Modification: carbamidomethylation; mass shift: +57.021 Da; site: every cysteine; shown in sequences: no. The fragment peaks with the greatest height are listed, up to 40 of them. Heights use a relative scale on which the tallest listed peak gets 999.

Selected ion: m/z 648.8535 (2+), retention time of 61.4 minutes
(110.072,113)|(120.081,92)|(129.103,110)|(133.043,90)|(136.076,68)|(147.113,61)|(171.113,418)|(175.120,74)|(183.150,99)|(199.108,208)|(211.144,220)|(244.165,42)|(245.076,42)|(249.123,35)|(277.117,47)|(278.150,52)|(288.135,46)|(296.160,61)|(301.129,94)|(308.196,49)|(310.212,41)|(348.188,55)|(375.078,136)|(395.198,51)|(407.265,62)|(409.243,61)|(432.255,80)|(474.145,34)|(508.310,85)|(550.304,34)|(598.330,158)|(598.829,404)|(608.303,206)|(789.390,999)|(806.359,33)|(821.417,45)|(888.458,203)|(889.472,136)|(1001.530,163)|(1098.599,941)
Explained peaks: 171.113 a2 | 175.120 y1 | 183.150 int. PI-CO | 199.108 b2 | 211.144 int. PI | 278.150 b3-H2O | 296.160 b3 | 308.196 int. PPI | 310.212 int. PIV | 395.198 y7 2+ | 407.265 int. PPIV | 409.243 b4 | 432.255 y4 | 508.310 b5 | 598.330 y11 2+ | 789.390 y7 | 888.458 y8 | 1001.530 y9 | 1098.599 y10
Interpretation: TPPIVPMESGLR
Assignment confidence: near certain
Modified residues: none | Formula: C57H97N15O17S | Share of listed intensity explained: 68% | Bond coverage: 7 of 11 | Species: Drosophila melanogaster

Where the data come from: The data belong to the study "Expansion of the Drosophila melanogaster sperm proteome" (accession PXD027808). The material is from Drosophila melanogaster. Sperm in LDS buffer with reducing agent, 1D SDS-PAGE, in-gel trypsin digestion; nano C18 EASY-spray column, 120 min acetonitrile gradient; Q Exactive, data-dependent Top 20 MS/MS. Experimental condition: strain: w1118; material: sperm from seminal vesicles; time: 7 days old; medium: cornmeal medium. The protein sample was treated with trypsin for digestion. The mass spectrometer was Q Exactive.